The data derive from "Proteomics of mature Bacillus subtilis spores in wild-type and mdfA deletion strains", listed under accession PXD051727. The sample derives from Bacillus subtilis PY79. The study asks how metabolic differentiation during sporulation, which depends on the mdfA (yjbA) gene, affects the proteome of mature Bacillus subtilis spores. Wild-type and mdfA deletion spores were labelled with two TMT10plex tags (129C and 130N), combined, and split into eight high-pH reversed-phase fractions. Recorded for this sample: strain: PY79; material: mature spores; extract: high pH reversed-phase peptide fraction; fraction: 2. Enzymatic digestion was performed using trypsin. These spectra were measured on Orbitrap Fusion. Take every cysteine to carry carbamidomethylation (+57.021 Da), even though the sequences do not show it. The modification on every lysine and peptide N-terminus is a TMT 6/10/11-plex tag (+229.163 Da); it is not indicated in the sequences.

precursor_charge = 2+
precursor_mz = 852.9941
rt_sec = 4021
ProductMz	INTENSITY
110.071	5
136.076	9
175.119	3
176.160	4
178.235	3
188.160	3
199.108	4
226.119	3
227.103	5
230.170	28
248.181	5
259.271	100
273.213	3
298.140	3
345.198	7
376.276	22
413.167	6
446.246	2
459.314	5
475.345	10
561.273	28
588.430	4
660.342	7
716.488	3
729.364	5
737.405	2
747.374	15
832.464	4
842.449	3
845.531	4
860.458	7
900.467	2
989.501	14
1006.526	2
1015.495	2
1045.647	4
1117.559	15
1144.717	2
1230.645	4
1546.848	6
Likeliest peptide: DTDVSIEQIVK - 99%
Formula: C69[13C]8H131N15[15N]2O25 | Calculated monoisotopic mass: 1703.9711 Da | Explained intensity: 52% | Cleavages seen: 10 of 10 | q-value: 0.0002 | Species: Bacillus subtilis
Fragment assignments: cleaved tag = 230.170 | b3 = 561.273 | y1 = 376.276 | b8 = 1117.559 | b5 = 747.374 | b7 = 989.501 | y2 = 475.345 | b4 = 660.342 | b6 = 860.458 | b1 = 345.198 | b5-H2O = 729.364 | b9 = 1230.645 | a6 = 832.464 | y3 = 588.430 | y7 = 1045.647 | y5 = 845.531 | y4 = 716.488 | b6-H2O = 842.449 | b2 = 446.246 | y8 = 1144.717